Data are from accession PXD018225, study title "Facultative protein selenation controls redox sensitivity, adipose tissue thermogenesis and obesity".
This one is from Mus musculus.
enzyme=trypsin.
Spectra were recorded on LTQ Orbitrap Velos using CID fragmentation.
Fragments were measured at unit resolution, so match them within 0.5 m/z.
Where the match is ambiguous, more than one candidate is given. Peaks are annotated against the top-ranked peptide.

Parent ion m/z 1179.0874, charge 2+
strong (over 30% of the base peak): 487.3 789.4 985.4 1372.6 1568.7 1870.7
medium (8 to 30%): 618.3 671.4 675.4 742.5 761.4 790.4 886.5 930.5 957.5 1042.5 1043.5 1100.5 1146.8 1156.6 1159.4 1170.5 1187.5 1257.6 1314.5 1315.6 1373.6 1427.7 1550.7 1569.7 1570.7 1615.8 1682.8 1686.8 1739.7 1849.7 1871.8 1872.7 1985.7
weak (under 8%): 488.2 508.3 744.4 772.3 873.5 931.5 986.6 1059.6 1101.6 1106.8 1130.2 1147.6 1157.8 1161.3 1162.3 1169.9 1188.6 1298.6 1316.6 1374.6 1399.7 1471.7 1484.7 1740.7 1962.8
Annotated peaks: 508.3: y4; 671.4: y5; 742.5: y6; 873.5: y7; 930.5: y8; 1043.5: y9; 1100.5: y10; 1187.5: y11; 1315.6: y12; 1372.6: y13; 1471.7: y14; 1568.7: y15; 1682.8: y16; 1739.7: y17; 1870.7: y18; 1985.7: y19; 487.3: b3; 618.3: b4; 675.4: b5; 789.4: b6; 886.5: b7; 985.4: b8; 1042.5: b9; 1257.6: b11; 1314.5: b12; 1427.7: b13; 1484.7: b14; 1615.8: b15; 1686.8: b16; 1849.7: b17; 1962.8: b18; 1298.6: y12-17; 1550.7: y15-18; 772.3: b6-17; 761.4: a6; 957.5: a8; 1399.7: a13; 488.2: b3 M+1; 790.4: b6 M+1; 931.5: y8 M+1; 986.6: b8 M+1; 1101.6: y10 M+1; 1188.6: y11 M+1; 1316.6: y12 M+1; 1373.6: y13 M+1; 1569.7: y15 M+1; 1740.7: y17 M+1; 1871.8: y18 M+1
Shortlist:
1. [TMT6plex]-AADMGNPVGQSGLGMAYLYGR [firm]
Formula: C99[13C]4H162N27[15N]O31S2
Matched intensity: 85%
Bonds covered: 17 of 20
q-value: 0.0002
Taxon: Mus musculus